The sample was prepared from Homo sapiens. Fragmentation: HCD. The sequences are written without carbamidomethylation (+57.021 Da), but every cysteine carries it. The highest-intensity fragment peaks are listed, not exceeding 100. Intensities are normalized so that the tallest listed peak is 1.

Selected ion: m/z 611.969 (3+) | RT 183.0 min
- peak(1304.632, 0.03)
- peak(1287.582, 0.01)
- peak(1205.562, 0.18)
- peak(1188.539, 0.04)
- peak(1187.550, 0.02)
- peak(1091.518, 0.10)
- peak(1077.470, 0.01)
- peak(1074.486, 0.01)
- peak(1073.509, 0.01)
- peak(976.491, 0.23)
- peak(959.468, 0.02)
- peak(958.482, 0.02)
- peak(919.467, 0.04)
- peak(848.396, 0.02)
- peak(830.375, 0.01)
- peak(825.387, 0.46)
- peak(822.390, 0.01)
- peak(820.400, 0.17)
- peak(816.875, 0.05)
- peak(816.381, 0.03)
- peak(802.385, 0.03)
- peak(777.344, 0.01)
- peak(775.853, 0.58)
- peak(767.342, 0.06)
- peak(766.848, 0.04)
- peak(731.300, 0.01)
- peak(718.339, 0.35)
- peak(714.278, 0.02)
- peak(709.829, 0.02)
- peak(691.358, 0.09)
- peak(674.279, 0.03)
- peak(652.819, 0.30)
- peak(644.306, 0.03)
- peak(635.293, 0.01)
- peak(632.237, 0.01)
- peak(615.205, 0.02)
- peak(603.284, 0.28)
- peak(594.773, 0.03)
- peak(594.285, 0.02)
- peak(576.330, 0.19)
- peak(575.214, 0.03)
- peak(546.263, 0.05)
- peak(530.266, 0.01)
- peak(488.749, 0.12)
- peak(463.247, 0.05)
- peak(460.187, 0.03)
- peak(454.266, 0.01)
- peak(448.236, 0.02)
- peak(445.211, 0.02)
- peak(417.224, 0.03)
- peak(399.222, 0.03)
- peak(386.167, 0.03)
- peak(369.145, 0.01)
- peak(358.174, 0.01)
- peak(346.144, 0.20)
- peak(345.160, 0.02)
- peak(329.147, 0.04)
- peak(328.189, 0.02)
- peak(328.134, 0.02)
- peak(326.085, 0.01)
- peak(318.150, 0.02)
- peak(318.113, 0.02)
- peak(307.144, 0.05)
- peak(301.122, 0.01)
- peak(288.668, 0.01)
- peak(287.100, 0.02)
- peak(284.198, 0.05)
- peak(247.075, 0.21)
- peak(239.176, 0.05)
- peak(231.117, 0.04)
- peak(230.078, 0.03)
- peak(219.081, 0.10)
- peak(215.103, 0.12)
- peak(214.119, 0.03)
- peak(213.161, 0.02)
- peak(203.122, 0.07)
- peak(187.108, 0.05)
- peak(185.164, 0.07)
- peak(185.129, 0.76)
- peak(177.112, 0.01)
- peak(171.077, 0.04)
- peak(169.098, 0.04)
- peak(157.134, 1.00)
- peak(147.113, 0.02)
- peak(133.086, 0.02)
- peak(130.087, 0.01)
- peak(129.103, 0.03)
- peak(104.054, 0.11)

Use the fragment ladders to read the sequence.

The precursor sits at m/z 611.969 with charge 3+, so the neutral mass is 1832.885 Da.

y ions, from the C-terminus, starting at water plus a proton (19.018):
y1 147.113: +128.095 = K
y2 307.144: +160.031 = C(+57.02)
y3 463.247: +156.103 = R
y4 576.330: +113.083 = L/I
y5 691.358: +115.028 = D
y6 820.400: +129.042 = E
y7 919.467: +99.067 = V
y8 976.491: +57.024 = G
y9 1091.518: +115.027 = D
y10 1205.562: +114.044 = N
y11 1304.632: +99.070 = V
Last y -> MH+ (whole peptide): 529.26 = a gap, not read here

From the N-terminus, the b series, with one proton (1.007) as its origin:
b2 185.129: +184.122 = a gap that may be A + L/I (this step gives no order)
b3 284.198: +99.069 = V
b4 399.222: +115.024 = D
b5 530.266: +131.044 = M

These steps get as far as [gap 184.122]VDMVNDGVEDLRCK, leaving the gaps open. L is written for L/I.

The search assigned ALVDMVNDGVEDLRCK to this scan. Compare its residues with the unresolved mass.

184.122: AL, 184.121 by calculation
Whole peptide: calculated 1832.876 Da, measured 1832.885.

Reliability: 99%
Peaks accounted for: immonium M (104.05); y1-18 (129.10); y1-17 (130.09); y1 (147.11); a2 (157.13); b2 (185.13); int LV-28 (185.16); int VD-28 (187.11); int MV-28 (203.12); int LV (213.16); int VN (214.12); int VD (215.10); int DM-28 (219.08); int ND (230.08); int MV (231.12); int DM (247.08); b3 (284.20); int NDG (287.10); y4^2 (288.67); y2 (307.14); int LVD (328.19); int VND (329.15); int MVN (345.16); int VDM (346.14); int VNDG (386.17); b4 (399.22); int VDMV (445.21); int DMVN (460.19); y3 (463.25); y8^2 (488.75); b5 (530.27); y9^2 (546.26); y4 (576.33); y10-18^2 (594.29); y10-17^2 (594.77); y10^2 (603.28); y11-17^2 (644.31); y11^2 (652.82); y5 (691.36); y12-17^2 (709.83); y12^2 (718.34); y13-18^2 (766.85); y13-17^2 (767.34); y13^2 (775.85); y6-18 (802.39); y14-18^2 (816.38); y14-17^2 (816.88); y6 (820.40); y14^2 (825.39); y7 (919.47); y8-18 (958.48); y8-17 (959.47); y8 (976.49); y9-18 (1073.51); y9-17 (1074.49); y9 (1091.52); y10-18 (1187.55); y10-17 (1188.54); y10 (1205.56); y11 (1304.63)